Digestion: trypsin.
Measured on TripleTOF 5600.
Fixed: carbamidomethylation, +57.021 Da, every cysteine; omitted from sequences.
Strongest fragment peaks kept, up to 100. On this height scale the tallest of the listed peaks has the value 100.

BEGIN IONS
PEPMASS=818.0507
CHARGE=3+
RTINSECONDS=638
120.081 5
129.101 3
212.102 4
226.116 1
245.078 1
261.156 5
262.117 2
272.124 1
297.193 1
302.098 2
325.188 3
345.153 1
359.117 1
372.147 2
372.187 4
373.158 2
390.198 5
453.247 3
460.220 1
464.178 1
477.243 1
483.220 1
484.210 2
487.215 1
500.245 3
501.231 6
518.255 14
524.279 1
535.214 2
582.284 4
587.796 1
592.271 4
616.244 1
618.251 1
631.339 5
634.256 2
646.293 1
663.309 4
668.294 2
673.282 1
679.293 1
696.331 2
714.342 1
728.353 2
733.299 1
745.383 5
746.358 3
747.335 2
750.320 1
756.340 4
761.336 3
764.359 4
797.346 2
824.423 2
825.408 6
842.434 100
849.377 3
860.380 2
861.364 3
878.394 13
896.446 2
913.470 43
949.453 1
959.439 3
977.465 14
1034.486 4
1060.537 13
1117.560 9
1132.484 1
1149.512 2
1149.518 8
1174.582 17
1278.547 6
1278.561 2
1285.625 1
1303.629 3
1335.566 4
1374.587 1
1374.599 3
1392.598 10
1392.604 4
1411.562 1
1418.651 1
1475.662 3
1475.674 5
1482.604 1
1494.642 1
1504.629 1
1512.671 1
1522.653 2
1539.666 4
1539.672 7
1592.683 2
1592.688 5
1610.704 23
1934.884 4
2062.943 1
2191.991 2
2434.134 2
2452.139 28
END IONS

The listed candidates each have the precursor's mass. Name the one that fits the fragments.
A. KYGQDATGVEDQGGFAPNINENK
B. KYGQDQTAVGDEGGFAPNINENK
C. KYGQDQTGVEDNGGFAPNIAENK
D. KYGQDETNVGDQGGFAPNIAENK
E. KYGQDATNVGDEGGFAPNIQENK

Answer E: KYGQDATNVGDEGGFAPNIQENK.

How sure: 99%
Assigned peaks: 120.081 is imm. F | 129.101 is y1-H2O+ | 212.102 is int(PN) | 245.078 is int(DE) | 261.156 is y2+ | 262.117 is int(GGF) | 272.124 is int(VGD) | 302.098 is int(GDE) | 325.188 is int(PNI) | 359.117 is int(GDEG) | 372.187 is y3-H2O+ | 390.198 is y3+ | 453.247 is int(PNIQ) | 460.220 is b4-NH3+ | 464.178 is int(YGQD) | 477.243 is b4+ | 500.245 is y4-H2O+ | 501.231 is y4-NH3+ | 518.255 is y4+ | 582.284 is int(PNIQE) | 587.796 is y11++ | 592.271 is b5+ | 631.339 is y5+ | 663.309 is b6+ | 668.294 is b13++ | 696.331 is int(PNIQEN) | 728.353 is y6-NH3+ | 745.383 is y6+ | 747.335 is b7-NH3+ | 761.336 is b15-H2O++ | 764.359 is b7+ | 797.346 is b16-NH3++ | 824.423 is y7-H2O+ | 825.408 is y7-NH3+ | 842.434 is y7+ | 860.380 is b8-H2O+ | 861.364 is b8-NH3+ | 878.394 is b8+ | 896.446 is y8-NH3+ | 913.470 is y8+ | 977.465 is b9+ | 1034.486 is b10+ | 1060.537 is y9+ | 1117.560 is y10+ | 1132.484 is b11-NH3+ | 1149.518 is b11+ | 1174.582 is y11+ | 1278.561 is b12+ | 1285.625 is y12-H2O+ | 1303.629 is y12+ | 1335.566 is b13+ | 1374.587 is b14-H2O+ | 1392.604 is b14+ | 1418.651 is y13+ | 1475.674 is y14+ | 1522.653 is b15-NH3+ | 1539.672 is b15+ | 1592.688 is b16-H2O+ | 1610.704 is b16+ | 1934.884 is b19+ | 2062.943 is b20+ | 2191.991 is b21+ | 2452.139 is precursor+